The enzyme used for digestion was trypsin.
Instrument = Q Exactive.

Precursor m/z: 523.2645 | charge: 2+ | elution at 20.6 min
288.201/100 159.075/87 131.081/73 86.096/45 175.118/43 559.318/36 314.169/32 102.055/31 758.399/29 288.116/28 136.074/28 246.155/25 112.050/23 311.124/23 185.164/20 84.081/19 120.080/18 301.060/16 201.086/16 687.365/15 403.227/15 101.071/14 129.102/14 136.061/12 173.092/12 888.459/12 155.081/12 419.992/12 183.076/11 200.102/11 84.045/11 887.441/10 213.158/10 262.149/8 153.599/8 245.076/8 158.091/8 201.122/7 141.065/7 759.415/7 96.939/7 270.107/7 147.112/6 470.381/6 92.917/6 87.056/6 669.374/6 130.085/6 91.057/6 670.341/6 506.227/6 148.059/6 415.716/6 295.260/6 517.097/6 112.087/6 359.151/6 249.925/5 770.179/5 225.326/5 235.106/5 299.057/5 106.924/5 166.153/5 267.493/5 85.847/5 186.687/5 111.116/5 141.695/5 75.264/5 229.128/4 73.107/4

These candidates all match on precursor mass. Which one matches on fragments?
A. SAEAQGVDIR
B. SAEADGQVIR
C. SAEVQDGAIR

Choose A, SAEAQGVDIR. The counts of b and y ions that match are 9 for A, 7 for B and 5 for C.

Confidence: confident, 99%
Matched peaks: {"288.201": "y2", "159.075": "b2", "131.081": "a2", "86.096": "Imm-L/I", "175.118": "y1", "559.318": "y5", "102.055": "Imm-E", "758.399": "y7", "288.116": "b3", "201.086": "internal AE", "687.365": "y6", "403.227": "y3", "101.071": "Imm-Q", "173.092": "internal AE-28", "183.076": "internal AE-18", "200.102": "internal AQ", "84.045": "Imm-E-18", "887.441": "y8", "158.091": "y1-17", "141.065": "b2-18", "270.107": "b3-18", "670.341": "y6-17", "112.087": "Imm-R-17", "359.151": "b4"}